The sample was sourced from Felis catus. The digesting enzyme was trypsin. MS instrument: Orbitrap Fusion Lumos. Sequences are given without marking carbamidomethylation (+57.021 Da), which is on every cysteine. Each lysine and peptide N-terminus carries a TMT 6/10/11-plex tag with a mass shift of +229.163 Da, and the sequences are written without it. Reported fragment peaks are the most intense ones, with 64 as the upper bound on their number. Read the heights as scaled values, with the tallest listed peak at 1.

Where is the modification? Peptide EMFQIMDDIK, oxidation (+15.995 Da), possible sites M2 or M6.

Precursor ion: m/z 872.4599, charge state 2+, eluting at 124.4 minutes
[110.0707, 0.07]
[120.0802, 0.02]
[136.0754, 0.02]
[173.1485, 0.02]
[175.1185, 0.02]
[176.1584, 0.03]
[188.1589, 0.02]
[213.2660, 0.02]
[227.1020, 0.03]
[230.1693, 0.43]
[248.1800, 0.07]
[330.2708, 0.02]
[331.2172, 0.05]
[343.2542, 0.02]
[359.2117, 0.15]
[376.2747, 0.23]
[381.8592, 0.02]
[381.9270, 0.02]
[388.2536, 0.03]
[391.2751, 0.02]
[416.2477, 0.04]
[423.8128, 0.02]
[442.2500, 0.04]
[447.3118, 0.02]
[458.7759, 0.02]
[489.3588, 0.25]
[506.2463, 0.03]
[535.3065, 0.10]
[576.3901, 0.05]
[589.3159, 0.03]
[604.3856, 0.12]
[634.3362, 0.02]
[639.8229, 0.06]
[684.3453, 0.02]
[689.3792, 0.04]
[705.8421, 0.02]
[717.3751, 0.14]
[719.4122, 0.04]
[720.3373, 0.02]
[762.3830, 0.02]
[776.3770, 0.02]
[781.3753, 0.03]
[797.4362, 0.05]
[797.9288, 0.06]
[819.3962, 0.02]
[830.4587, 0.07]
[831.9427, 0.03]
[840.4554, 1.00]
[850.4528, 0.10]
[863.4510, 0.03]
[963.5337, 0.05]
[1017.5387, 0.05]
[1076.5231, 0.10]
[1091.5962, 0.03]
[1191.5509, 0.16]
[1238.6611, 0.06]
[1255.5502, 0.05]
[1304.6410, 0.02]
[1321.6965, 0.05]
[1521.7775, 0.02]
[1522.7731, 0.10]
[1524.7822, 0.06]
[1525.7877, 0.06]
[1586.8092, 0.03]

It is on M2, making the peptide EM(ox)FQIMDDIK. y5 at 850.4528, y6 at 963.5337 and y8 at 1238.6611 will fit M2 but will not fit M6.

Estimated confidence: 0.99
Fragment matches: 376.2747 -> y1 | 489.3588 -> y2 | 604.3856 -> y3 | 719.4122 -> y4 | 850.4528 -> y5 | 963.5337 -> y6 | 1091.5962 -> y7 | 1238.6611 -> y8 | 359.2117 -> b1 | 506.2463 -> b2 | 781.3753 -> b4 | 1255.5502 -> b8 | 1321.6965 -> y9-64 | 684.3453 -> y9-18^2+ | 442.2500 -> b2-64 | 589.3159 -> b3-64 | 717.3751 -> b4-64 | 830.4587 -> b5-64 | 1076.5231 -> b7-64 | 1191.5509 -> b8-64 | 1304.6410 -> b9-64 | 331.2172 -> a1 | 840.4554 -> parent-64^2+ | 863.4510 -> parent-18^2+ | 120.0802 -> imm F | 230.1693 -> tag ion